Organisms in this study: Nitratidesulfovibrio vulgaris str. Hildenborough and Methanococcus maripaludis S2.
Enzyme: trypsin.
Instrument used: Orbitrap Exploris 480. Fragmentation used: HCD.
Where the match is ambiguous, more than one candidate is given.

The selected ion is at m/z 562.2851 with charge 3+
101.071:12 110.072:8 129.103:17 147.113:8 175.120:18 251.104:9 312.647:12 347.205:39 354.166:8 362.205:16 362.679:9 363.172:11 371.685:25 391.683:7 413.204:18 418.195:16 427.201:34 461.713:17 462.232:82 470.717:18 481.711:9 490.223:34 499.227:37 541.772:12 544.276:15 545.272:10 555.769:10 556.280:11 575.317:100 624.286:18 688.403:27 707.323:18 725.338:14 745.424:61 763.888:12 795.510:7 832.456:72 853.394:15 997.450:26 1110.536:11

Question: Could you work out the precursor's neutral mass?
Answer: By the relation M = (m/z − 1.00728) × 3, M is 1683.833 Da.

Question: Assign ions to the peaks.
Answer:
175.120	y1
347.205	y3
462.232	y4
575.317	y5
688.403	y6
745.424	y7
832.456	y8
763.888	y14^2
624.286	b6
312.647	b6^2
725.338	b7
363.172	b7^2
853.394	b8
427.201	b8^2
470.717	b9^2
997.450	b10
499.227	b10^2
1110.536	b11
555.769	b11^2
707.323	b7-H2O
354.166	b7-H2O^2
418.195	b8-H2O^2
461.713	b9-H2O^2
490.223	b10-H2O^2
556.280	prec-H2O^3
101.071	immonium Q
110.072	immonium H

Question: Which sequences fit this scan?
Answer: ASHRGDTQSGLIDTAR (very high)

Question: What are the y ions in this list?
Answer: y1, y3, y4, y5, y6, y7, y8 and y14.

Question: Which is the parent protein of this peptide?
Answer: DUF2188 domain-containing protein (DVU_1704, Q72BD2, Nitratidesulfovibrio vulgaris), residues 26 to 41.

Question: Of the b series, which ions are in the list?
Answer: b6, b7, b8, b9, b10 and b11.